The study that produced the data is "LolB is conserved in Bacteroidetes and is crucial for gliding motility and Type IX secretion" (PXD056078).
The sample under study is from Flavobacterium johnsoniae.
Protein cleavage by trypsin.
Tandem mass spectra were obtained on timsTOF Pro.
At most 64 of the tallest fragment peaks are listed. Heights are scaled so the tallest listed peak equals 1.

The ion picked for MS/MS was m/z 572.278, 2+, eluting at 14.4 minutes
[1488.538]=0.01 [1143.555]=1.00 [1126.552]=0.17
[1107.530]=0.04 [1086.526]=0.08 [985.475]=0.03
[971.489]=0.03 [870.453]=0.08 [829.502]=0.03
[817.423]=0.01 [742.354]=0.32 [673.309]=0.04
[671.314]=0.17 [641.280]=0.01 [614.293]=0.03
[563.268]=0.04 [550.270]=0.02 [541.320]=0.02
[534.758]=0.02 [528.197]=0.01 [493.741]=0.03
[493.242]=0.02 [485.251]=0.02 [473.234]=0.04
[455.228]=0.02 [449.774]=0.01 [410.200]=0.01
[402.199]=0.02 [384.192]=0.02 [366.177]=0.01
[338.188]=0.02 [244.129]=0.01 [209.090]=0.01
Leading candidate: GTDKAGEFYR, very strong, 99%
Formula: C50H74N14O17
Calculated mass: 1142.5356 Da
Intensity explained: 39%
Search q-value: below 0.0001
Order taken from the database: Y9-R10
Peak labels:
- y2 +YR, 338.188
- y3 +F, 485.251
- y4 +E, 614.293
- y5 +G, 671.314
- y6 +A, 742.354
- y7 +K, 870.453
- y8 +D, 985.475
- y8²⁺, 493.242
- y9 +T, 1086.526
- b4, 402.199
- b5 +A, 473.234
- y9-H2O²⁺, 534.758
- b4-H2O, 384.192
- b5-H2O, 455.228
- p-H2O²⁺, 563.268